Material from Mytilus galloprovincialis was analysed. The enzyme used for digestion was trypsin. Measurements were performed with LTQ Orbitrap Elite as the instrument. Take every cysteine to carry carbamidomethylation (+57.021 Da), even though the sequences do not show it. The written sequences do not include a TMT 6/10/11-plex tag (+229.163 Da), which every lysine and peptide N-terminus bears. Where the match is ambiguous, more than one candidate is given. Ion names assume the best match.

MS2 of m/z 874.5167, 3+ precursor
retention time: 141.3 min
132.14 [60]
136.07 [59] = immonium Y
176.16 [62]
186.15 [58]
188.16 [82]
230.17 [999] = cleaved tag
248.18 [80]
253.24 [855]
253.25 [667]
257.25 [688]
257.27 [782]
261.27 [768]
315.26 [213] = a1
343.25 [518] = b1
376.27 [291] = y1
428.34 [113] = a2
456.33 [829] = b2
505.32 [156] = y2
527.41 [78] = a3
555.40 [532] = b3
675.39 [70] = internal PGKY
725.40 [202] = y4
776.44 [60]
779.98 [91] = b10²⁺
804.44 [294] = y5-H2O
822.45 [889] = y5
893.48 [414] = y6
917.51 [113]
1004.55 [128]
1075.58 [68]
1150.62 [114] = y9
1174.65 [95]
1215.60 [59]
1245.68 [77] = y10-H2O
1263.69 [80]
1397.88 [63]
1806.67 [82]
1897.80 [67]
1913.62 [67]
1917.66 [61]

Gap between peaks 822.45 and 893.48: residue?
Subtraction gives 71.03, which matches the residue mass of alanine (A) (71.04).

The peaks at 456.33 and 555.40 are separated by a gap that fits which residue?
Between the peaks lies a gap of 99.07, matching valine (V), for which the residue mass is 99.07.

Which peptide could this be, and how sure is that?
LLVPGKYEISAVAPGYEK
Assignment confidence: 0.99
Could also be: none

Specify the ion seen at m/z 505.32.
m/z 505.32 is due to y2, that is, the last 2 residues (EK), charge 1+.